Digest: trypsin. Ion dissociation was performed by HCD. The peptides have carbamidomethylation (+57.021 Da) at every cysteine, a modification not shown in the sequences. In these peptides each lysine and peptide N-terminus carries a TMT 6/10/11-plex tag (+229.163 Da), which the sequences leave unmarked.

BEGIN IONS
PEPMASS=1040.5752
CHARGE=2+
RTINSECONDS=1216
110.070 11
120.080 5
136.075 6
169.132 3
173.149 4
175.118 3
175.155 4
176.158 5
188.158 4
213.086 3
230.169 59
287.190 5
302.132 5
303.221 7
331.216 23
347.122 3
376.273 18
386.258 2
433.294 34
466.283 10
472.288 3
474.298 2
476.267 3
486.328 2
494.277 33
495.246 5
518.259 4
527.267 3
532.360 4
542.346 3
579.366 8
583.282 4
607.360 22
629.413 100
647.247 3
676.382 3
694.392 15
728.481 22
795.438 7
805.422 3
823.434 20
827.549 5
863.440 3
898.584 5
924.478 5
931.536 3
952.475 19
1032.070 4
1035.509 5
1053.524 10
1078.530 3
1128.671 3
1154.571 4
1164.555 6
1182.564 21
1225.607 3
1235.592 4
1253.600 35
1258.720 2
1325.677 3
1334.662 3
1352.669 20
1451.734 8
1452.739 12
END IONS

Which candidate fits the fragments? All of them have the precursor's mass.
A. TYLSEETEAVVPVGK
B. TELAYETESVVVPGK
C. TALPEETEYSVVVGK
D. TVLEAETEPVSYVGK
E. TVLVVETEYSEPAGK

A (TYLSEETEAVVPVGK). How many b and y ions match? 19 for A, 9 for B, 4 for C, 4 for D and 3 for E.

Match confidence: very high
Assigned peaks:
136.075	Y immonium
230.169	tag ion
302.132	internal TEA
303.221	a1
331.216	b1
376.273	y1
433.294	y2
466.283	a2
476.267	b2-H2O
494.277	b2
532.360	y3
579.366	a3
607.360	b3
629.413	y4
676.382	b4-H2O
694.392	b4
728.481	y5
795.438	a5
805.422	b5-H2O
823.434	b5
827.549	y6
898.584	y7
924.478	a6
952.475	b6
1032.070	parent-NH3^2
1035.509	b7-H2O
1053.524	b7
1128.671	y9
1154.571	a8
1164.555	b8-H2O
1182.564	b8
1225.607	a9
1235.592	b9-H2O
1253.600	b9
1334.662	b10-H2O
1352.669	b10
1451.734	b11
1452.739	b11 isotope